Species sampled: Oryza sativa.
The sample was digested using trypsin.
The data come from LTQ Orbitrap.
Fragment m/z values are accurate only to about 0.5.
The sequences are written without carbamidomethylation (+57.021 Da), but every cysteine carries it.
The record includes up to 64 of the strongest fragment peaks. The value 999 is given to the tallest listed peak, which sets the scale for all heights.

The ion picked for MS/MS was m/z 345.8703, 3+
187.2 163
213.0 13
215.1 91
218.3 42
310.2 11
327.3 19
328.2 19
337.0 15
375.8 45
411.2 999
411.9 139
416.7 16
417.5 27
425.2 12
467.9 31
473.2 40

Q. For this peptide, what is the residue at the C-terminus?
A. R, arginine.

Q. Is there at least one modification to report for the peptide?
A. No modification to report.

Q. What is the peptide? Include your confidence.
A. TIAPEHVLR - 98%

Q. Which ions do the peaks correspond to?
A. 187.2 a2 | 215.1 b2 | 375.8 y6(2+) | 411.2 y7(2+) | 467.9 y8(2+)

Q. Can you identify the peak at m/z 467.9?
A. The ion y8(2+) gives the peak at m/z 467.9; it corresponds to the last 8 residues (IAPEHVLR), charge 2+.

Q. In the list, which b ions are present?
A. b2.

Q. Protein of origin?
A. Os08g0383700 protein (Os08g0383700, Q0J603), residues 69 to 77; number of other genes with the same peptide: 1.

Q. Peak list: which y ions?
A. y6, y7 and y8.